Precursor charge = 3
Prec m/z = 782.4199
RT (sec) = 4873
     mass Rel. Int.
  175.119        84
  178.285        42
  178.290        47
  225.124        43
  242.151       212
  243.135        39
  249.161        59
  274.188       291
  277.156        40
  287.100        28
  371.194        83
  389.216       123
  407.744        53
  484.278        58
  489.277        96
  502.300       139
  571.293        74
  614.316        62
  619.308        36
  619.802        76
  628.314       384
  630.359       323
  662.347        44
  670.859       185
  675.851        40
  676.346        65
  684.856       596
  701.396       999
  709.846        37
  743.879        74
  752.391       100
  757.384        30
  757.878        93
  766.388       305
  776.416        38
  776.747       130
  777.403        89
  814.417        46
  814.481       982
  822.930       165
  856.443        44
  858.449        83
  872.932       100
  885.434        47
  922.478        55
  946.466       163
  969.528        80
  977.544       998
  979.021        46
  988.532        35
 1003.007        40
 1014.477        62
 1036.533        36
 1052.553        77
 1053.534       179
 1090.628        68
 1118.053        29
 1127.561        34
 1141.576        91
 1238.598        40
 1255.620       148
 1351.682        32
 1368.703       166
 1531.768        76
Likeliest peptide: LQELKDELGDNLYIAQLDVR, near certain
Modified residues: none; Theoretical neutral mass: 2344.2274 Da; Precursor error: +4.4 ppm; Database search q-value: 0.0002; Organism: Escherichia coli; Precursor neutral mass: 2344.238 Da
Fragment matches: 175.12 -> y1; 274.19 -> y2; 389.22 -> y3; 502.30 -> y4; 630.36 -> y5; 701.40 -> y6; 814.48 -> y7; 407.74 -> y7 2+; 977.54 -> y8; 489.28 -> y8 2+; 1090.63 -> y9; 1052.55 -> y18 2+; 242.15 -> b2; 371.19 -> b3; 484.28 -> b4; 856.44 -> b7; 969.53 -> b8; 1141.58 -> b10; 571.29 -> b10 2+; 1255.62 -> b11; 628.31 -> b11 2+; 1368.70 -> b12; 684.86 -> b12 2+; 1531.77 -> b13; 766.39 -> b13 2+; 822.93 -> b14 2+; 858.45 -> b15 2+; 922.48 -> b16 2+; 979.02 -> b17 2+; 1036.53 -> b18 2+; 225.12 -> b2-NH3; 1238.60 -> b11-NH3; 619.31 -> b11-H2O 2+; 619.80 -> b11-NH3 2+; 1351.68 -> b12-NH3; 675.85 -> b12-H2O 2+; 676.35 -> b12-NH3 2+; 757.38 -> b13-H2O 2+; 757.88 -> b13-NH3 2+; 814.42 -> b14-NH3 2+; 776.42 -> parent-H2O 3+; 776.75 -> parent-NH3 3+; 243.14 -> int(EL); 249.16 -> int(LY-CO); 277.16 -> int(LY); 287.10 -> int(GDN)

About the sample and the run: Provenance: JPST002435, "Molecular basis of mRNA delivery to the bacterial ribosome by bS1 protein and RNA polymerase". In terms of species, the sample is from Escherichia coli. Whole-cell cross-linking of E. coli, RpoB pull-down, digestion, peptide size-exclusion chromatography fractionation; LC-MS/MS on Orbitrap Fusion Lumos. The sample: fraction: peptide SEC fraction 9. Proteins were digested with trypsin. Instrument: Orbitrap Fusion Lumos, HCD.